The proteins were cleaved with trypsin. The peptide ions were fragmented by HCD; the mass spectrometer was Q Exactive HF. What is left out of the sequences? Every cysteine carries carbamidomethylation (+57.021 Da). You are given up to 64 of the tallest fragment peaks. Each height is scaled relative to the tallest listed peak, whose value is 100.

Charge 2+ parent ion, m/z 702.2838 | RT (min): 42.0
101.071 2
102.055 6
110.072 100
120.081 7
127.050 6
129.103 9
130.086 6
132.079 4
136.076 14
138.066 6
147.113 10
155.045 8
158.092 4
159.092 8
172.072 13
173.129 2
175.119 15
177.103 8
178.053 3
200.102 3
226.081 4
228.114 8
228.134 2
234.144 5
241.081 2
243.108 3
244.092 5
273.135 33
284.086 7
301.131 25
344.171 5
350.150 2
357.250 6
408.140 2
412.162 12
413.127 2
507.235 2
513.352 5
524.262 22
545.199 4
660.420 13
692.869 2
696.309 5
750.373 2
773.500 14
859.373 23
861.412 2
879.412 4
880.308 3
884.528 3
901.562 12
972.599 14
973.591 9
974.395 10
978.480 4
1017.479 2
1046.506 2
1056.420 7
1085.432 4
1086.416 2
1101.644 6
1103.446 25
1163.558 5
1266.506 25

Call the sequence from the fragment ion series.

With m/z 702.2838 and charge 2+, the precursor has a neutral mass of 1402.553 Da.

The y ladder begins at 19.018 (water plus a proton) and is read from the C-terminus:
y1 175.119: +156.101 = R
y3 524.262: +349.143 = tentatively W + Y, order unknown
y5 696.309: +172.047 = tentatively D + G, order unknown
y6 859.373: +163.064 = Y
y7 974.395: +115.022 = D
y8 1103.446: +129.051 = E
y9 1266.506: +163.060 = Y
Difference between MH+ and the last y ion: 137.05 = H

Start at 1.007 (a proton) and follow the b series from the N-terminus:
b2 301.131: +300.124 = tentatively H + Y, or N + W, order unknown
b4 545.199: +244.068 = tentatively D + E, order unknown
b? 880.308: +335.109 = a gap, left open
From the end of the b ladder to the whole peptide (MH+, less water): 505.24 = a gap, left open

That gives HYEDY[172.047 Da][349.143 Da]R; these steps do not settle the rest.

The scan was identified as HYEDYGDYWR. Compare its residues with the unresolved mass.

172.047 = GD (calculated 172.048)
349.143 = YW (calculated 349.143)
The peptide's calculated mass is 1402.558 Da.

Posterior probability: 0.99
Ions assigned: 102.055: immonium E, 110.072: immonium H, 136.076: immonium Y, 158.092: y(1)-NH3, 159.092: immonium W, 175.119: y(1), 273.135: a(2), 301.131: b(2), 344.171: y(2)-NH3, 350.150: int(YW), 408.140: int(YED), 412.162: b(3)-H2O, 507.235: y(3)-NH3, 524.262: y(3), 545.199: b(4), 696.309: y(5), 859.373: y(6), 880.308: b(7), 974.395: y(7), 1085.432: y(8)-H2O, 1086.416: y(8)-NH3, 1103.446: y(8), 1266.506: y(9)